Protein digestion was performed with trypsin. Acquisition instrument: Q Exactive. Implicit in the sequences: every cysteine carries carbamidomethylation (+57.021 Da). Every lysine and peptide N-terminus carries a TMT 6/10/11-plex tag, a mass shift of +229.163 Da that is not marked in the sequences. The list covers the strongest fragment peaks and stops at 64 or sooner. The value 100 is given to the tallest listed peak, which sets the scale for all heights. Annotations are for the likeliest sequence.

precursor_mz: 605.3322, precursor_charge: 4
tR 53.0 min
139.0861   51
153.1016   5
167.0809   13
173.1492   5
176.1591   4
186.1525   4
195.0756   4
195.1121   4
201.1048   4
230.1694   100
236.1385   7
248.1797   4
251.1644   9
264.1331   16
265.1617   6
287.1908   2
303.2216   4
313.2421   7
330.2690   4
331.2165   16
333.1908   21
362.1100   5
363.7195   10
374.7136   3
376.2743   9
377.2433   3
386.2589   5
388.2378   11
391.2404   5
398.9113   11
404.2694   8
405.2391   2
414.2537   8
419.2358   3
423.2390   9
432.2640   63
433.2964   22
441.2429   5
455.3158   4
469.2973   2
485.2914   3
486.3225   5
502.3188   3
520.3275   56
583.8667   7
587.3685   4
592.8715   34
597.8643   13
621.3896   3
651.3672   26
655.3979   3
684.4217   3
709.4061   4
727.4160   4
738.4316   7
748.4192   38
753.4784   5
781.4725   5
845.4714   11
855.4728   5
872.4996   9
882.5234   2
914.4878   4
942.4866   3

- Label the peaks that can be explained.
  376.27: y1, 433.30: y2, 520.33: y3, 651.37: y4, 748.42: y5, 374.71: y5^2+, 845.47: y6, 423.24: y6^2+, 331.22: b1, 432.26: b2, 727.42: b5, 855.47: b6, 655.40: b8^2+, 502.32: y3-H2O, 914.49: y7-H3PO4, 414.25: b2-H2O, 709.41: b5-H2O, 597.86: b7-H2O^2+, 738.43: b10-H3PO4^2+, 303.22: a1, 404.27: a2, 195.11: internal PP, 362.11: internal PPS[Phospho], 455.32: internal KP, 486.32: internal QK, 587.37: internal TQK, 684.42: internal PTQK, 781.47: internal PPTQK, 230.17: cleaved tag

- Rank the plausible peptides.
  1. TTPPTQKPPS[Phospho]PPMSGK (95%)